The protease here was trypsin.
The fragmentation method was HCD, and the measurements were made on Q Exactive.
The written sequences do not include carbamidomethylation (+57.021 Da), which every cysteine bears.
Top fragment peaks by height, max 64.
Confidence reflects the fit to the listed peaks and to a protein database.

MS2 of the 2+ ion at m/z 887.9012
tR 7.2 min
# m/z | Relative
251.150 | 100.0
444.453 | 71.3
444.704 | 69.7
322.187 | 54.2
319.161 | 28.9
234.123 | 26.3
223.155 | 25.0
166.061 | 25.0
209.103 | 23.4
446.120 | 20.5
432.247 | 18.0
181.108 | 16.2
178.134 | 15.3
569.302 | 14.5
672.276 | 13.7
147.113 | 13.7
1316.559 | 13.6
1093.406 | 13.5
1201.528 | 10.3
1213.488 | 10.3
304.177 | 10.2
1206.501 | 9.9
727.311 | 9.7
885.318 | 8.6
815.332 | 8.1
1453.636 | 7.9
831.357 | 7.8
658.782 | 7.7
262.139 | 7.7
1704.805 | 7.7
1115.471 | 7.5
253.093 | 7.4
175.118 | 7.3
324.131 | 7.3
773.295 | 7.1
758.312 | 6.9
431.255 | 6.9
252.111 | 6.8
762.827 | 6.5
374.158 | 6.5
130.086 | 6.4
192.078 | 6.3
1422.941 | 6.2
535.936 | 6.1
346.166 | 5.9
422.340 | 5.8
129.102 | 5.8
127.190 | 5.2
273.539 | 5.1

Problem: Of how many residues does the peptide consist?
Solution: The peptide is 15 residues long.

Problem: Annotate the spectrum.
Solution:
m/z 147.11: y1
m/z 262.14: y2
m/z 319.16: y3
m/z 432.25: y4
m/z 569.30: y5
m/z 1201.53: y10
m/z 1316.56: y11
m/z 658.78: y11^2+
m/z 727.31: y12^2+
m/z 762.83: y13^2+
m/z 831.36: y14^2+
m/z 251.15: b2
m/z 322.19: b3
m/z 1206.50: b10
m/z 672.28: b11^2+
m/z 129.10: y1-18
m/z 130.09: y1-17
m/z 304.18: b3-18
m/z 223.16: a2
m/z 181.11: internal-HA-28
m/z 209.10: internal-HA
m/z 253.09: internal-HD
m/z 324.13: internal-AHD

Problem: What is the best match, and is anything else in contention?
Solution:
  LHAHDETNQCHIGDK (99%)

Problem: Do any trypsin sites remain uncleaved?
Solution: The peptide contains none.

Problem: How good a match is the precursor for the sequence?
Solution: Error +1.4 ppm vs. calculated m/z 887.8999.

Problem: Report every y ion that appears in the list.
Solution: y1, y2, y3, y4, y5, y10, y11, y12, y13 and y14.

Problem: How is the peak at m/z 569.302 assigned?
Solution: The peak at m/z 569.302 comes from y5, that is, the last 5 residues (HIGDK), charge 1+.